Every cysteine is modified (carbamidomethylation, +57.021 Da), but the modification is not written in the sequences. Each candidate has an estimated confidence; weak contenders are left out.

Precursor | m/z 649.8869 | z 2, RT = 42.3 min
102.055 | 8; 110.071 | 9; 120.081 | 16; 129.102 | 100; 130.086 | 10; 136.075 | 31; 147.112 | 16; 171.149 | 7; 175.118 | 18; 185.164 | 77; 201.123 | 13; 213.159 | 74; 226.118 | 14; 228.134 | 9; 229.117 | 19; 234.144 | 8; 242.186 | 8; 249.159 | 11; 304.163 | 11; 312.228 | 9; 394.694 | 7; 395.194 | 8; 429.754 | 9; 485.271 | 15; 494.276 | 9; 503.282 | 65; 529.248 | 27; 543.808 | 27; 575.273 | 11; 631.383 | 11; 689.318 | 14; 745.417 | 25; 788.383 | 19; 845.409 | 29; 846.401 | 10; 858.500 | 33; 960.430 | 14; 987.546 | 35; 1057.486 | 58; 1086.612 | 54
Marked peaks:
ion	m/z
imm E	102.06
y1-18	129.10
y1-17	130.09
y1	147.11
a2	185.16
internal VE-28	201.12
b2	213.16
internal LN	228.13
internal VE	229.12
y2	234.14
b3	312.23
y8^2+	429.75
y5-18	485.27
y9^2+	494.28
y5	503.28
y10^2+	543.81
y6	631.38
y7	745.42
y8	858.50
y9	987.55
y10	1086.61
Peptide call: IVVELNKPATSK
Assignment confidence: 99%
Formula: C58H103N15O18
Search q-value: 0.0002
Organism: Mytilus edulis
Stretches of unproven order: I1-V2, P8-T10

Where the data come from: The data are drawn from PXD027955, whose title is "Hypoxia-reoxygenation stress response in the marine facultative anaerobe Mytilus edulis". Sampled organism(s): Mytilus edulis. Experimental condition: material: digestive gland mitochondria; extract: phosphoprotein enrichment; treatment: hypoxia-reoxygenation (10 min anoxia, 15 min reoxygenation). Protease for the digest: trypsin. Mass spectrometer: Q Exactive.